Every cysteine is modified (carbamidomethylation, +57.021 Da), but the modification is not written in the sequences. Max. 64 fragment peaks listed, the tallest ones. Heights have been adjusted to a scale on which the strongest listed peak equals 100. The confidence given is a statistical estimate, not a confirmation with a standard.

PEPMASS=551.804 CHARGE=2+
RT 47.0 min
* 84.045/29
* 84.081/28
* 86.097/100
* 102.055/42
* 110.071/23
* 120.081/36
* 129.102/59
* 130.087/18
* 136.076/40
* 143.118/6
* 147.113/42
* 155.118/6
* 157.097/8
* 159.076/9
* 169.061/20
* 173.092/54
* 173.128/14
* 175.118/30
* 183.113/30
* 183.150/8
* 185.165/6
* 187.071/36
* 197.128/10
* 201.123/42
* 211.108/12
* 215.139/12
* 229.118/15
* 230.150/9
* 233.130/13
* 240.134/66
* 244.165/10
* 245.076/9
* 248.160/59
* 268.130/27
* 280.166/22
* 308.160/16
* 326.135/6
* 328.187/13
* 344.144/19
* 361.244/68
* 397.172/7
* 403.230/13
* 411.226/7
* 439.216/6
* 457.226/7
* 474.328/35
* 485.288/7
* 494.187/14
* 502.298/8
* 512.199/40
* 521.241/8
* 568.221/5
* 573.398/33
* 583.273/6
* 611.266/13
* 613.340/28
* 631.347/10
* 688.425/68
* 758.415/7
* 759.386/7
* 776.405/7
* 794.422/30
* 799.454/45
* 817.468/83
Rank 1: EGVEDVILTK
How sure: 0.99
PTMs: none
Bonds covered: 8 of 9
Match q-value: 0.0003
Protein: Pre-mRNA-splicing factor Syf1-like N-terminal HAT-repeats domain-containing protein (SMACR_04300, A0A8S9A3W2)
Residues: 300-309
Protein's organism: Sordaria macrospora
Neutral mass: 1101.593 Da
Residues the ladder does not order: E1-G2
Matched peaks:
* 147.11 = y1
* 248.16 = y2
* 361.24 = y3
* 474.33 = y4
* 573.40 = y5
* 688.43 = y6
* 817.47 = y7
* 187.07 = b2
* 129.10 = y1-H2O
* 130.09 = y1-NH3
* 230.15 = y2-H2O
* 799.45 = y7-H2O
* 169.06 = b2-H2O
* 268.13 = b3-H2O
* 397.17 = b4-H2O
* 512.20 = b5-H2O
* 611.27 = b6-H2O
* 102.06 = a1
* 159.08 = a2
* 157.10 = int(GV)
* 197.13 = int(LT-H2O)
* 201.12 = int(VE-CO)
* 211.11 = int(VE-H2O)
* 215.14 = int(LT)
* 229.12 = int(VE)
* 245.08 = int(ED)
* 326.14 = int(VED-H2O)
* 328.19 = int(DVI)
* 344.14 = int(VED)
* 457.23 = int(EDVI)
* 84.05 = immonium E-H2O
* 84.08 = immonium K-NH3
* 86.10 = immonium L/I

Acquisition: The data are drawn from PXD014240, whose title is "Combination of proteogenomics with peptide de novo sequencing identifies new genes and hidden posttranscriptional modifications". Sample from Sordaria macrospora. Recorded for this sample: strain: R19027 (wild type); genotype: wild type; genome: PRJNA391581; material: mycelium; time: 7 days; medium: BMM liquid medium; method: trypsin digestion, pH 8. The protease here was trypsin.